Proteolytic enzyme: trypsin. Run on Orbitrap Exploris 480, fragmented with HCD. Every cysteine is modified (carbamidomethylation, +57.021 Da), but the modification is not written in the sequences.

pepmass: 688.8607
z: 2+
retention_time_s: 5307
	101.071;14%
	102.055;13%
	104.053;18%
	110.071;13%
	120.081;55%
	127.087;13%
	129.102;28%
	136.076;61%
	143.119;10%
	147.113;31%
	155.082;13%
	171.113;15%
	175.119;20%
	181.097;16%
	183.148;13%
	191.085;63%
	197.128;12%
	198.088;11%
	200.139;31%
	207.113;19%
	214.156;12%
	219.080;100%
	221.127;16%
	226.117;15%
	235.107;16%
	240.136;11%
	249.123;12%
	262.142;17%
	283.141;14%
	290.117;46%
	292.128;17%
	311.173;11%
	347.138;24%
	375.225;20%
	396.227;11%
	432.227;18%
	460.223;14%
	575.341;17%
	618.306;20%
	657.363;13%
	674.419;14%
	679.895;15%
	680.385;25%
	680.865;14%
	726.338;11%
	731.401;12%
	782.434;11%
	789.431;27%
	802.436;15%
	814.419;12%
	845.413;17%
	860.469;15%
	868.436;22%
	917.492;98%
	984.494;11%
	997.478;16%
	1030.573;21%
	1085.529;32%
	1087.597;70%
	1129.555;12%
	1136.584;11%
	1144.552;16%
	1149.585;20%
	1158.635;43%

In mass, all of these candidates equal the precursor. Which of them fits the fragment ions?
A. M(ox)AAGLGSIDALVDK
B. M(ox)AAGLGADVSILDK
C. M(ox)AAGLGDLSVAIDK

Result: B, M(ox)AAGLGADVSILDK. Counting the matched b and y ions gives 11 for A, 15 for B and 12 for C.

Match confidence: confident, 99%
Peak identities: 147.113: y1; 262.142: y2; 375.225: y3; 575.341: y5; 674.419: y6; 789.431: y7; 860.469: y8; 917.492: y9; 1030.573: y10; 1087.597: y11; 1158.635: y12; 219.080: b2; 290.117: b3; 347.138: b4; 460.223: b5; 129.102: y1-H2O; 155.082: b2-CH4SO; 226.117: b3-CH4SO; 283.141: b4-CH4SO; 984.494: b11-H2O; 191.085: a2; 432.227: a5; 143.119: internal-GL-CO; 171.113: internal-GL; 104.053: imm. M